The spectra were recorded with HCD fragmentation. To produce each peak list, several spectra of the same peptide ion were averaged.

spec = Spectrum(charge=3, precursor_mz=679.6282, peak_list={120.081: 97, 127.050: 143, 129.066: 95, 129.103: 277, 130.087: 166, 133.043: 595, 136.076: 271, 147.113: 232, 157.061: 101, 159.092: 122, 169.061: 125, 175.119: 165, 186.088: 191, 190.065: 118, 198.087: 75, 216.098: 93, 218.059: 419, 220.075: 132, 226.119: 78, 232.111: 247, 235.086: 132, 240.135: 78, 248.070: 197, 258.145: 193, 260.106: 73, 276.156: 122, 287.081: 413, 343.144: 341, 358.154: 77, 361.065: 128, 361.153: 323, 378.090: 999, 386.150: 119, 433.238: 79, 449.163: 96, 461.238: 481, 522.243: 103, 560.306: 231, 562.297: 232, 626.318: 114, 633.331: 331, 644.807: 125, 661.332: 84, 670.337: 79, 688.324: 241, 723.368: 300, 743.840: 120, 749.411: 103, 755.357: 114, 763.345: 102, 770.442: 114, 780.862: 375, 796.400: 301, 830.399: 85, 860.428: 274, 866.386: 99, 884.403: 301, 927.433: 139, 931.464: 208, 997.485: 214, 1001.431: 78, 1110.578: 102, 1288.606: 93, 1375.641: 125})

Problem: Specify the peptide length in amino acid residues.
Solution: Number of residues: 19.

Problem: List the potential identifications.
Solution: C(+57.02)GC(+57.02)VGQSGGGWAHYVGQEK
Chance of being right: 99%

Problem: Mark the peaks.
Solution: 129.103: y1-18, 130.087: y1-17, 133.043: a1, 136.076: imm Y, 147.113: y1, 159.092: imm W, 186.088: internal-GQ, 190.065: a2, 198.087: internal-QS-18, 216.098: internal-QS, 218.059: b2, 232.111: internal-C(+57.02)V-28, 258.145: y2-18, 260.106: internal-C(+57.02)V, 276.156: y2, 358.154: internal-GGGW, 378.090: b3, 461.238: y4, 560.306: y5, 644.807: y12^2, 688.324: y13^2, 723.368: y6, 743.840: y14-17^2, 780.862: y15^2, 830.399: y16^2, 860.428: y7, 931.464: y8, 1288.606: y12, 1375.641: y13

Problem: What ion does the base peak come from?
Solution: The ion at m/z 378.090 is b3, corresponding to the first 3 residues (CGC), charge 1+.

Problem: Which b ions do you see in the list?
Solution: b2 and b3.

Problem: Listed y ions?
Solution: y1, y2, y4, y5, y6, y7, y8, y12, y13, y15 and y16.

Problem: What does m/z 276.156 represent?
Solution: m/z 276.156 is y2: the last 2 residues (EK), charge 1+.